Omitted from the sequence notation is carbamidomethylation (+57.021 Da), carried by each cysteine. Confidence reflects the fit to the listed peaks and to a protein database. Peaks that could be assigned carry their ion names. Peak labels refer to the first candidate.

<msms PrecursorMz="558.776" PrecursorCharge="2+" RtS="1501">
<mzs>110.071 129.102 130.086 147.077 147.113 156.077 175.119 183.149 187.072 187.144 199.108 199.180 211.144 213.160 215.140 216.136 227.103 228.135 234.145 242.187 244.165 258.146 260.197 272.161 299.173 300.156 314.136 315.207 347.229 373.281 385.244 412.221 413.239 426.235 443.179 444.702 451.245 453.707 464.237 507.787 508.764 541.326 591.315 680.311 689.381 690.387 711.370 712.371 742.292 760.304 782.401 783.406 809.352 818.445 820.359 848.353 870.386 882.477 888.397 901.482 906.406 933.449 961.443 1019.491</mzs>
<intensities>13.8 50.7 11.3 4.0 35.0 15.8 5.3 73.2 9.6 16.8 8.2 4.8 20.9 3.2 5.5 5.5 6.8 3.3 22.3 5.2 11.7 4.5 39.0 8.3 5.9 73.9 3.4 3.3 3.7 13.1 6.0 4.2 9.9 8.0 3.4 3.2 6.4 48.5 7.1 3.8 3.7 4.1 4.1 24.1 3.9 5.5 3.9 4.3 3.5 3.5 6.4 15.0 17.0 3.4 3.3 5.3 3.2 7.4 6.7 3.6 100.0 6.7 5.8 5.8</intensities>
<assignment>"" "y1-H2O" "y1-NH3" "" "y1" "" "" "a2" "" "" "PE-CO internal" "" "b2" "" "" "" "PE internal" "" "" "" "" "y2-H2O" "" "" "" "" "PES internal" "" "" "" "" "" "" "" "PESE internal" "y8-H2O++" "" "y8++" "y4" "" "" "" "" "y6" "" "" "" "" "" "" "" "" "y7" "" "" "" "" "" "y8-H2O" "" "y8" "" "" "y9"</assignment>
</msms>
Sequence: PLPESESTEK
ID confidence: 0.99
Formula: C47H77N11O20
Calculated monoisotopic mass: 1115.5346 Da
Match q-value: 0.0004
Protein: Amine oxidase (aoc2, A0A8M1N4I9)
Location: 602-611
Organism: Danio rerio
Measured neutral mass: 1115.537 Da
Order not fixed by the main ion series: S5-E6, S7-E9

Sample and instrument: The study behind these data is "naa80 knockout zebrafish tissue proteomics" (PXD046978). The sample is from Danio rerio. Experimental condition: material: gut; genotype: wild type. Proteins were proteolysed with trypsin. Run on Orbitrap Exploris 480, fragmented with HCD.